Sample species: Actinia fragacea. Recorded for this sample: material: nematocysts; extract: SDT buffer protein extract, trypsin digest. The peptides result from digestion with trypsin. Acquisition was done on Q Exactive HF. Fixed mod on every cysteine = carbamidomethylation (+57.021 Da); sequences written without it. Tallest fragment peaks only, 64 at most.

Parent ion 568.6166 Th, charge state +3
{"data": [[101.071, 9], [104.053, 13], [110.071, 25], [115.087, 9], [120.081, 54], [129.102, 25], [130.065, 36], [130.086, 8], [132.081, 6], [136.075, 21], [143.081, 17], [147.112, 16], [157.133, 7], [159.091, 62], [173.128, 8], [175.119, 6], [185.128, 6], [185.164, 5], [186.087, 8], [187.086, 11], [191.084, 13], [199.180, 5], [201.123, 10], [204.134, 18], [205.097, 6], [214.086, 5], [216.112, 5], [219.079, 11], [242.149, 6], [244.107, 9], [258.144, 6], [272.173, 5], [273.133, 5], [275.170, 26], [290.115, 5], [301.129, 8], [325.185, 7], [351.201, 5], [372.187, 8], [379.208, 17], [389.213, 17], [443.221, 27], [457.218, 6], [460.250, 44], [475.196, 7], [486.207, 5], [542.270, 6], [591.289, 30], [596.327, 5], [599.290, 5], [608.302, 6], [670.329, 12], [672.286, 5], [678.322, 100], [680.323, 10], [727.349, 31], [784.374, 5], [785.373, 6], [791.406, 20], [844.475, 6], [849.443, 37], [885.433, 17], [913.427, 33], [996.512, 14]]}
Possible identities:
* LQHYGAGWLSMANAGK | 0.99
Modifications: none; Molecular formula: C76H114N22O21S; Precursor mass error: +1.8 ppm; From protein: Peptidyl-prolyl cis-trans isomerase (LOC116286992, A0A6P8HAF1); Residues: 113-128
Fragment matches: 101.07 (imm(Q)); 104.05 (imm(M)); 110.07 (imm(H)); 129.10 (y1-H2O); 130.09 (y1-NH3); 136.08 (imm(Y)); 147.11 (y1); 159.09 (imm(W)); 173.13 (LS-CO internal); 186.09 (AN internal); 191.08 (SM-CO internal); 201.12 (LS internal); 204.13 (y2); 216.11 (GW-CO internal); 219.08 (SM internal); 242.15 (b2); 244.11 (GW internal); 258.14 (y3-NH3); 273.13 (HY-CO internal); 275.17 (y3); 290.12 (SMA internal); 301.13 (HY internal); 372.19 (y4-NH3); 379.21 (b3); 389.21 (y4); 443.22 (y5-NH3); 457.22 (b8++); 460.25 (y5); 486.21 (QHYG internal); 542.27 (b4); 591.29 (y6); 599.29 (b5); 670.33 (b6); 678.32 (y7); 727.35 (b7); 791.41 (y8); 885.43 (a8); 913.43 (b8)